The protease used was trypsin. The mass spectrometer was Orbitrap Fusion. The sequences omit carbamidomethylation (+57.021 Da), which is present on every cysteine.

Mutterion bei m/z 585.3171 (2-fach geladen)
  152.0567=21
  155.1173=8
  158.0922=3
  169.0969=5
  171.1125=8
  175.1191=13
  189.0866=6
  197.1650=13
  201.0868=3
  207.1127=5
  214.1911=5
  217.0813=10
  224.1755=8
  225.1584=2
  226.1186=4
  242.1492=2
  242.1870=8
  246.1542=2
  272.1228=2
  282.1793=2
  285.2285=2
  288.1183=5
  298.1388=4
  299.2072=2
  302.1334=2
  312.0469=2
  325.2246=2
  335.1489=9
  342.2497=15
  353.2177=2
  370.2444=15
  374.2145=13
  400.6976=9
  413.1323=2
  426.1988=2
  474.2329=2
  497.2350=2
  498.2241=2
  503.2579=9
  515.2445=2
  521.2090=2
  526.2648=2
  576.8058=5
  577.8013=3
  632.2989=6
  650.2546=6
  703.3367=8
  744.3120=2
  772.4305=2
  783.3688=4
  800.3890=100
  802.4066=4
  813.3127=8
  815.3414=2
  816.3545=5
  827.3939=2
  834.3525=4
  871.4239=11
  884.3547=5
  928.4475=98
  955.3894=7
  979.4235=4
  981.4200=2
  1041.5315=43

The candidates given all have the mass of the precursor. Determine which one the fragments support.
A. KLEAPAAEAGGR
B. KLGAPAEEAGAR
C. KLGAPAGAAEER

Option B. Count of matched b and y ions: 4 for A, 14 for B and 11 for C.

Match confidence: near certain, 99%
Peak annotations: y8 at 800.3890, y10 at 928.4475, y11 at 1041.5315, a4 at 342.2497, b4 at 370.2444, y4 at 374.2145, y1 at 175.1191, y9 at 871.4239, y5 at 503.2579, y8(2+) at 400.6976, b2 at 242.1870, int(LG) at 171.1125, y7 at 703.3367, b2-H2O at 224.1755, y6 at 632.2989, int(AP) at 169.0969, precursor-NH3(2+) at 576.8058, a2 at 214.1911, y8-NH3 at 783.3688, int(GAP) at 226.1186, int(PAE) at 298.1388, y1-NH3 at 158.0922, int(AE) at 201.0868, b4-NH3 at 353.2177, b2-NH3 at 225.1584, b3-NH3 at 282.1793, y2 at 246.1542, b3 at 299.2072, int(LGA) at 242.1492